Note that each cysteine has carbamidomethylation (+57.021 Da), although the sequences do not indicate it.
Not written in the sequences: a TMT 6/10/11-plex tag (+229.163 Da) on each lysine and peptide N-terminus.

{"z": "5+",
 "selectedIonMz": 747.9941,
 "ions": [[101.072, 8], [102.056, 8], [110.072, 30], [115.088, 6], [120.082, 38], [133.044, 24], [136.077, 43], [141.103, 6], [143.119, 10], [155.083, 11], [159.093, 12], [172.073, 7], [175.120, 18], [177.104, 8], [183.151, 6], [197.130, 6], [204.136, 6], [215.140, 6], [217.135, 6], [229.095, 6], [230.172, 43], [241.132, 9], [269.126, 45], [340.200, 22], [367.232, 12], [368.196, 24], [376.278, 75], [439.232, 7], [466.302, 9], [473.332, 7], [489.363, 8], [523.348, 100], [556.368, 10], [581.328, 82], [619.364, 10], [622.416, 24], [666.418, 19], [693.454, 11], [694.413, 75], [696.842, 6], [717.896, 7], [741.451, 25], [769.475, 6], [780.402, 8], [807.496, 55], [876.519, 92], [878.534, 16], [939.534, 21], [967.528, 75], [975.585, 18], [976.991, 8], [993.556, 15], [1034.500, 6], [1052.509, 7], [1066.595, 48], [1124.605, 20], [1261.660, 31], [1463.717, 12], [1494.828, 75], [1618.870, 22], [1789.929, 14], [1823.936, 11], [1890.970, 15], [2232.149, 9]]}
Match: HVDILCVPGNVAGGNITGNPFLHMDGQAVFK
Estimated confidence: almost certain, 99%
Modifications: only the fixed ones; Molecular formula: C161[13C]8H265N43[15N]2O46S2; Monoisotopic mass: 3734.9431 Da; Matched intensity: 68%; Cleavages seen: 19 of 30; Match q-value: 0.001; Protein: Beta-ketoacyl-[acyl-carrier-protein] synthase III (fabH, Q0K8L9); Protein's organism: Cupriavidus necator; Measured neutral mass: 3734.934 Da
Interpreted peaks: [(101.07, "immonium Q"), (110.07, "immonium H"), (120.08, "immonium F"), (133.04, "immonium C(cam)"), (155.08, "int. PG"), (172.07, "int. GN"), (197.13, "int. VP"), (215.14, "int. IT"), (229.10, "int. GGN"), (230.17, "whole tag"), (269.13, "int. PGN"), (367.23, "b1"), (368.20, "int. VPGN"), (376.28, "y1"), (439.23, "int. PGNVA"), (466.30, "b2"), (523.35, "y2"), (581.33, "b3"), (622.42, "y3"), (666.42, "a4"), (693.45, "y4"), (694.41, "b4"), (807.50, "b5"), (878.53, "y6"), (939.53, "a6"), (967.53, "b6"), (993.56, "y7"), (1066.60, "b7"), (1124.61, "y8"), (1261.66, "y9"), (1618.87, "b14"), (1789.93, "y14"), (1890.97, "y15"), (2232.15, "y19")]

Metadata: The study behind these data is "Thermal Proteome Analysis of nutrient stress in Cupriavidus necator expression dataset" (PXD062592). Sample origin: Cupriavidus necator H16. Sample conditions: strain: H16; material: cells. The digesting enzyme was trypsin. For these measurements the instrument was Q Exactive. Fragment peaks have been charge-reduced to 1+ wherever their charge could be determined.